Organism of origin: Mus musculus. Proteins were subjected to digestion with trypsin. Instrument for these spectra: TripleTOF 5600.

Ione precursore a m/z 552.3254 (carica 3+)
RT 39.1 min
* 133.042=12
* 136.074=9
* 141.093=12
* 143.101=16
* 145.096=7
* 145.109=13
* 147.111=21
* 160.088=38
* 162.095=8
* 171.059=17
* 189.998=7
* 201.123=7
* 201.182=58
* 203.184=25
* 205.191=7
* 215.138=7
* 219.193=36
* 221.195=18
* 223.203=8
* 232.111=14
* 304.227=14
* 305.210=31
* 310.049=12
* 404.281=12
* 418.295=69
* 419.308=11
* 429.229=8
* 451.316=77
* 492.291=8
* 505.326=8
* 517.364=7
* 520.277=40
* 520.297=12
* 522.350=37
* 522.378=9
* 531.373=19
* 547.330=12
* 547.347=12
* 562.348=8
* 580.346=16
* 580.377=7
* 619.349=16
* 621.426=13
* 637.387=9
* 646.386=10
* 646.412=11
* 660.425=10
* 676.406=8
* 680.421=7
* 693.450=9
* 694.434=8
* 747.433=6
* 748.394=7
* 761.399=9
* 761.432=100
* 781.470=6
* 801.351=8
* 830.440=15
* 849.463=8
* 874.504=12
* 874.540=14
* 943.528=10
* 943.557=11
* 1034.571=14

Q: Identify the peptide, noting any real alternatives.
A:
1) [+304.2054]-ILDDIC[+57.0215]VAK[+304.2054], near certain

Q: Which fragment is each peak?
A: 133.042 -> immonium C(cam) | 305.210 -> tag ion | 418.295 -> b1 | 451.316 -> y1 | 505.326 -> y2-NH3 | 522.350 -> y2 | 531.373 -> b2 | 619.349 -> y8²⁺ | 621.426 -> y3 | 646.412 -> b3 | 761.432 -> b4 | 781.470 -> y4 | 874.504 -> b5

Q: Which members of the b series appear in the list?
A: b1, b2, b3, b4 and b5.

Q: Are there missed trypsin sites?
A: Count: 0.

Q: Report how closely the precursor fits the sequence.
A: The theoretical m/z is 552.3268, which gives an error of -2.5 ppm.

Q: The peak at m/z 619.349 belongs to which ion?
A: That's y8²⁺ at m/z 619.349, in other words the last 8 residues (LDDICVAK), charge 2+.